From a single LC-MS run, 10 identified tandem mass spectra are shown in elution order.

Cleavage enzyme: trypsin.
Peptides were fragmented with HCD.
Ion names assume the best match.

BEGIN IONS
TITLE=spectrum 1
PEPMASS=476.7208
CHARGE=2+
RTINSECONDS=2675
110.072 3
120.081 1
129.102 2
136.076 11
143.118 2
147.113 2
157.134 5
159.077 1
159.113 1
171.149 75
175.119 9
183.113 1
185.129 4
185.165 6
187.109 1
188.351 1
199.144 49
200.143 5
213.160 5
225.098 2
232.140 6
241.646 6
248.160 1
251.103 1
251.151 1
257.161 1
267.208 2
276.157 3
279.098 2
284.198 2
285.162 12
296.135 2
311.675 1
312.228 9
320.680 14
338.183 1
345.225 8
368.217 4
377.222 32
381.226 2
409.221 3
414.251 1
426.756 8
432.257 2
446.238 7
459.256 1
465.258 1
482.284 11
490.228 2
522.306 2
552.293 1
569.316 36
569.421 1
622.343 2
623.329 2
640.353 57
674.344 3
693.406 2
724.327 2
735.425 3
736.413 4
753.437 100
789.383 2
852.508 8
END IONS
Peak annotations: 175.12 -> y1; 490.23 -> y4; 674.34 -> y6; 789.38 -> y7; 279.10 -> b2; 251.10 -> a2; 136.08 -> immonium Y
Leading candidate: YDALAEDR
Reliability: fairly confident
Calculated mass: 951.4298 Da
Precursor error: -2.9 ppm
Explained intensity: 5%
Backbone bonds with an ion: 4 of 7
Residues the ladder does not order: A3-L4, A5-D7

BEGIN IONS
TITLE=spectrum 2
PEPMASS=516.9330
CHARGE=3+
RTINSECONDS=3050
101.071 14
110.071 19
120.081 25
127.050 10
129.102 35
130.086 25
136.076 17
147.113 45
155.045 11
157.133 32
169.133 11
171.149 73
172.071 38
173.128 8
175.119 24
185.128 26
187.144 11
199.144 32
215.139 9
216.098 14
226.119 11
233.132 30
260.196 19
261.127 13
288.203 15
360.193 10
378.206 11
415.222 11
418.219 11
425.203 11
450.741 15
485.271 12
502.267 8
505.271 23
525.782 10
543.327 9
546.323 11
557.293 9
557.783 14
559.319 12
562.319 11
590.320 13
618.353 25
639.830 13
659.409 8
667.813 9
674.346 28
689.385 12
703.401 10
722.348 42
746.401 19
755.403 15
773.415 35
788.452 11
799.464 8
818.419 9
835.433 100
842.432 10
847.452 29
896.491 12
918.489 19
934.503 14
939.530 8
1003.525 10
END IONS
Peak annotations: 147.11 -> y1; 260.20 -> y2; 799.46 -> y8; 1003.53 -> y10; 502.27 -> y10++; 639.83 -> y12++; 172.07 -> b2; 129.10 -> y1-H2O; 130.09 -> y1-NH3; 939.53 -> y10-CH4SO; 557.29 -> y11-H2O++; 557.78 -> y11-NH3++; 155.05 -> b2-NH3; 101.07 -> immonium Q; 120.08 -> immonium F
Leading candidate: GNVFQGM[Oxidation]GDKPAAIK
Reliability: fairly confident
Calculated mass: 1547.7766 Da
Precursor error: +0.4 ppm
Explained intensity: 23%
Backbone bonds with an ion: 6 of 14
Residues the ladder does not order: G1-N2, F4-Q5, G6-M7, G8-A13

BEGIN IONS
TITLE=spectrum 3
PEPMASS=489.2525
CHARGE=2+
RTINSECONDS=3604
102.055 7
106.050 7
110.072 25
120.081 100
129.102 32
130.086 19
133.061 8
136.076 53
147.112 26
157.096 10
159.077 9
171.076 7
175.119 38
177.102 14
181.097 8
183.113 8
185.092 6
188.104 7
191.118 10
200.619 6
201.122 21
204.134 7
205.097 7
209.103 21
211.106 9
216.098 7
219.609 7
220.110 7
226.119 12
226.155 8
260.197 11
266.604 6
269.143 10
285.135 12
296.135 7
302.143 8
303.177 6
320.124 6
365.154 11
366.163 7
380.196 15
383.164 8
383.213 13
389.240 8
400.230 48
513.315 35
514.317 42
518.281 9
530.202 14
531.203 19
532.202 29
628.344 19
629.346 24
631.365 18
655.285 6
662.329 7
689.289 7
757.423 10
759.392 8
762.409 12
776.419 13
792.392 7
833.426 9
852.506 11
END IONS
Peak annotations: 147.11 -> y1; 389.24 -> y3; 518.28 -> y4; 631.37 -> y5; 762.41 -> y6; 216.10 -> b2; 129.10 -> y1-H2O; 130.09 -> y1-NH3; 188.10 -> a2; 102.06 -> immonium E
Leading candidate: NTMIELEK
Reliability: fairly confident
Calculated mass: 976.4899 Da
Precursor error: +0.5 ppm
Explained intensity: 15%
Backbone bonds with an ion: 5 of 7
Residues the ladder does not order: N1-T2, L6-E7

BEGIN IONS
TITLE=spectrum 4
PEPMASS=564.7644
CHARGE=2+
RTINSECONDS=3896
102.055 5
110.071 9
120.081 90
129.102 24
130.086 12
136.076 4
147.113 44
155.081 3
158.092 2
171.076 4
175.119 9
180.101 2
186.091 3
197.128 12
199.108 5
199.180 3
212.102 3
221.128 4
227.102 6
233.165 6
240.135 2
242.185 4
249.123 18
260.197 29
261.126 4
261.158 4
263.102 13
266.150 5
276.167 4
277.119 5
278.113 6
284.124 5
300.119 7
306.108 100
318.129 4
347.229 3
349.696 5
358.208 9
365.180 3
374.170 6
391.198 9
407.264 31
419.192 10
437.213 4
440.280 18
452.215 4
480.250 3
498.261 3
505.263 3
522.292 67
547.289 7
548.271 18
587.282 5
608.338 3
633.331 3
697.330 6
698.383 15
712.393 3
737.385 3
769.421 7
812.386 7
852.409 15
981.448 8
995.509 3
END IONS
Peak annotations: 147.11 -> y1; 347.23 -> y3; 608.34 -> y5; 737.39 -> y6; 852.41 -> y7; 981.45 -> y8; 277.12 -> b2; 129.10 -> y1-H2O; 130.09 -> y1-NH3; 249.12 -> a2; 102.06 -> immonium E; 120.08 -> immonium F
Leading candidate: FEDENFTVK
Reliability: confident
Calculated mass: 1127.5135 Da
Precursor error: +0.7 ppm
Explained intensity: 31%
Backbone bonds with an ion: 6 of 8
Residues the ladder does not order: N5-F6, T7-V8

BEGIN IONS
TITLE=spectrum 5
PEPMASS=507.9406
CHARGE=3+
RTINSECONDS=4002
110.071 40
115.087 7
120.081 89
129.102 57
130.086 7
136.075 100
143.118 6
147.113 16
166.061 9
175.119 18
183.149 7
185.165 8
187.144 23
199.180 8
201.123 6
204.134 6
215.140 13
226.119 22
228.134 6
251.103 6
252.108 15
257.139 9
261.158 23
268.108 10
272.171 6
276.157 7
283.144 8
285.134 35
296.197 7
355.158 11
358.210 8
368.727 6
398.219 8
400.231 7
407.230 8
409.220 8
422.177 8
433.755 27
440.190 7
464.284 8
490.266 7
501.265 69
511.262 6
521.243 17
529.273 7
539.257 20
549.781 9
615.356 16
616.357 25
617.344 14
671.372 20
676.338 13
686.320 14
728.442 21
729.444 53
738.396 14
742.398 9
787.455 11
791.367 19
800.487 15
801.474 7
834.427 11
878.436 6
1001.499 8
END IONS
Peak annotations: 175.12 -> y1; 272.17 -> y2; 400.23 -> y3; 529.27 -> y4; 676.34 -> y5; 791.37 -> y6; 1001.50 -> y8; 549.78 -> y9++; 261.16 -> b5++; 511.26 -> y4-H2O; 407.23 -> b4-NH3; 355.16 -> EQP internal; 120.08 -> immonium F
Leading candidate: TKPPPPLDFEQPR
Reliability: confident
Calculated mass: 1520.7987 Da
Precursor error: +0.8 ppm
Explained intensity: 21%
Backbone bonds with an ion: 8 of 12
Residues the ladder does not order: T1-P4, P6-L7

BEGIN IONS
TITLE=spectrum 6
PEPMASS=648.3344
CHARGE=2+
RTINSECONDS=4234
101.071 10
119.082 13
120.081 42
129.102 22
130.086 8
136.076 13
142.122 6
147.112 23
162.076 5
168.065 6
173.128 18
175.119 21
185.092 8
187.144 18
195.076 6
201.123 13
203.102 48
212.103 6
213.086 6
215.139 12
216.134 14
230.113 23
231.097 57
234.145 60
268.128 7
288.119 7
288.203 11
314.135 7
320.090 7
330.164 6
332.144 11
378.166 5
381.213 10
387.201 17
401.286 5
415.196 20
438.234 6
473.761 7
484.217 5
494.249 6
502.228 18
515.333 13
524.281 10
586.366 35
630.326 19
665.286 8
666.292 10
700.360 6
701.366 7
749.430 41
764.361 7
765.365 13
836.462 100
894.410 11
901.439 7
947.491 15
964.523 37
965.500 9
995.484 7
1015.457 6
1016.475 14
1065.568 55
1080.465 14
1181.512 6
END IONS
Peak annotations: 175.12 -> y1; 288.20 -> y2; 401.29 -> y3; 515.33 -> y4; 586.37 -> y5; 749.43 -> y6; 836.46 -> y7; 964.52 -> y8; 1065.57 -> y9; 231.10 -> b2; 332.14 -> b3; 947.49 -> y8-NH3; 473.76 -> y8-H2O++; 524.28 -> y9-H2O++; 213.09 -> b2-H2O; 314.14 -> b3-H2O; 203.10 -> a2; 212.10 -> TQ-H2O internal; 230.11 -> TQ internal; 101.07 -> immonium Q; 136.08 -> immonium Y
Leading candidate: TETQSYANILR
Reliability: confident
Calculated mass: 1294.6517 Da
Precursor error: +1.9 ppm
Explained intensity: 50%
Backbone bonds with an ion: 9 of 10
Residues the ladder does not order: T1-E2

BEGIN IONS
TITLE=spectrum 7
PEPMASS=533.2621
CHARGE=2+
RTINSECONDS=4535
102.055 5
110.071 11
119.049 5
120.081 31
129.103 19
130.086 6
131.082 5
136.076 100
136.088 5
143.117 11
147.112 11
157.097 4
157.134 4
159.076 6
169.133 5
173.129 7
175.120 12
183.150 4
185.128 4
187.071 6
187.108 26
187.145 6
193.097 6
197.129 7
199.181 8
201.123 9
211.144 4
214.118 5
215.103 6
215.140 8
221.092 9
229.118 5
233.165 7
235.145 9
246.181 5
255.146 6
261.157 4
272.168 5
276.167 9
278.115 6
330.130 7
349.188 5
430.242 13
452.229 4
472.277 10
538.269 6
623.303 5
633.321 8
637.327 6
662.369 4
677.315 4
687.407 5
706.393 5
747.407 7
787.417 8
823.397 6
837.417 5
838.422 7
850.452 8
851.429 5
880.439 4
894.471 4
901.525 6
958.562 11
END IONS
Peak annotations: 147.11 -> y1; 623.30 -> y5; 851.43 -> y7; 215.10 -> b2; 330.13 -> b3; 129.10 -> y1-H2O; 130.09 -> y1-NH3; 787.42 -> y7-CH4SO; 187.11 -> a2; 102.06 -> immonium E
Leading candidate: DVDLIESM[Oxidation]K
Reliability: fairly confident
Calculated mass: 1064.5060 Da
Precursor error: +3.4 ppm
Explained intensity: 17%
Backbone bonds with an ion: 4 of 8
Residues the ladder does not order: D1-V2, I5-M8

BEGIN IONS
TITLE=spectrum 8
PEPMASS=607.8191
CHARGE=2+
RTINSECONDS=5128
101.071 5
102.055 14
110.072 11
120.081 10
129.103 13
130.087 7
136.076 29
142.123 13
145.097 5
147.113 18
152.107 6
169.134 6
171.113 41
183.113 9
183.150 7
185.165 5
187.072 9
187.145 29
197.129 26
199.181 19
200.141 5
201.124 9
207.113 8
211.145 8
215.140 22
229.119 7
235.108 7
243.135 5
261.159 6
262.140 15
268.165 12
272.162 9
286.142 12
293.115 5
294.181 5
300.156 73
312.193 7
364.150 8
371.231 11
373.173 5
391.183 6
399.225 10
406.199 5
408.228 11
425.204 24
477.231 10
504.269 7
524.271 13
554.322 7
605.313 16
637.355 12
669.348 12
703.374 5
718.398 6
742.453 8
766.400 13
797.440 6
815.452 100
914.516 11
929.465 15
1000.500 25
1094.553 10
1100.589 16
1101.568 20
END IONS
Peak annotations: 147.11 -> y1; 262.14 -> y2; 425.20 -> y3; 524.27 -> y4; 637.36 -> y5; 766.40 -> y6; 929.47 -> y7; 1000.50 -> y8; 215.14 -> b2; 129.10 -> y1-H2O; 130.09 -> y1-NH3; 197.13 -> b2-H2O; 268.17 -> b3-H2O; 187.15 -> a2; 364.15 -> AYE internal; 406.20 -> YEL internal; 477.23 -> AYEL internal; 102.06 -> immonium E; 136.08 -> immonium Y
Leading candidate: LTAYELVYDK
Reliability: confident
Calculated mass: 1213.6231 Da
Precursor error: +0.5 ppm
Explained intensity: 35%
Backbone bonds with an ion: 8 of 9
Residues the ladder does not order: L1-T2
Looks chimeric with: LGEVPLTLEDK, 2+, precursor 607.34. Ions: 171.11 -> b2; 300.16 -> b3; 391.18 -> y3; 399.23 -> b4; 504.27 -> y4; 605.31 -> y5; 718.40 -> y6; 815.45 -> y7; 914.52 -> y8; 1100.59 -> y10

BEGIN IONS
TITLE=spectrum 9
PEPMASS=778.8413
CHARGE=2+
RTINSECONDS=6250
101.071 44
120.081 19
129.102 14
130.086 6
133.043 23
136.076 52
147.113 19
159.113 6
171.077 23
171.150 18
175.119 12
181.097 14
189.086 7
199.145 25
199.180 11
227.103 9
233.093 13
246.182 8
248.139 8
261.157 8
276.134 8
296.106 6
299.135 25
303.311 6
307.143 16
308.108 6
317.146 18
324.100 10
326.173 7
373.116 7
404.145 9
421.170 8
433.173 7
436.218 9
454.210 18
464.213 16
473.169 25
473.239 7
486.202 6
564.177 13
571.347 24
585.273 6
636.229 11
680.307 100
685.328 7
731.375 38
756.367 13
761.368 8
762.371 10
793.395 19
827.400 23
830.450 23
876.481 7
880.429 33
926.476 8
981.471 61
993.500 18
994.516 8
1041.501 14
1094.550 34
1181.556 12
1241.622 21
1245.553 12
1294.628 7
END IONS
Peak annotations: 147.11 -> y1; 246.18 -> y2; 571.35 -> y5; 731.38 -> y6; 830.45 -> y7; 993.50 -> y8; 404.15 -> b3; 564.18 -> b4; 129.10 -> y1-H2O; 130.09 -> y1-NH3; 101.07 -> immonium Q; 133.04 -> immonium C(cam); 136.08 -> immonium Y
Leading candidate: [Gln->pyro-Glu]-QEYC[Carbamidomethyl]YVC[Carbamidomethyl]PDIVK
Reliability: confident
Calculated mass: 1555.6687 Da
Precursor error: -0.4 ppm
Explained intensity: 27%
Backbone bonds with an ion: 7 of 11
Residues the ladder does not order: Q1-Y3, P8-I10

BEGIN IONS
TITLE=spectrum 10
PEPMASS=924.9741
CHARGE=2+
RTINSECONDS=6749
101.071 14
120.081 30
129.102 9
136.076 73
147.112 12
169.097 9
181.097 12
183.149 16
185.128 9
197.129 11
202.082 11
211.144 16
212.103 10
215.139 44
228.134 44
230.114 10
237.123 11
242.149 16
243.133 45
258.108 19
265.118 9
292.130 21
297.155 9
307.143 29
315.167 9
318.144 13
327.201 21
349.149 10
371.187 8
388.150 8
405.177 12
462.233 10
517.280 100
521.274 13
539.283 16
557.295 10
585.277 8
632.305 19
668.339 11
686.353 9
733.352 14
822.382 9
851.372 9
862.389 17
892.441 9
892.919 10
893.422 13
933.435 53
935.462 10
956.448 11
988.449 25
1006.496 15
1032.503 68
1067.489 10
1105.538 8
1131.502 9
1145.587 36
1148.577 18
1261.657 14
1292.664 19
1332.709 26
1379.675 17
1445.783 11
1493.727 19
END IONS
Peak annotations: 147.11 -> y1; 307.14 -> y2; 517.28 -> y4; 632.31 -> y5; 733.35 -> y6; 862.39 -> y7; 933.44 -> y8; 1032.50 -> y9; 1145.59 -> y10; 1292.66 -> y11; 1379.68 -> y12; 1493.73 -> y13; 243.13 -> b2; 557.30 -> b5; 129.10 -> y1-H2O; 539.28 -> b5-H2O; 686.35 -> b6-H2O; 215.14 -> a2; 183.15 -> PI-CO internal; 202.08 -> NS internal; 211.14 -> PI internal; 228.13 -> IN internal; 297.16 -> INS-H2O internal; 315.17 -> INS internal; 349.15 -> NSF internal; 462.23 -> INSF internal; 120.08 -> immonium F
Leading candidate: EIINSFIVAETDPIC[Carbamidomethyl]K
Reliability: confident
Calculated mass: 1847.9339 Da
Precursor error: -0.1 ppm
Explained intensity: 57%
Backbone bonds with an ion: 13 of 15
Residues the ladder does not order: E1-I2, P13-I14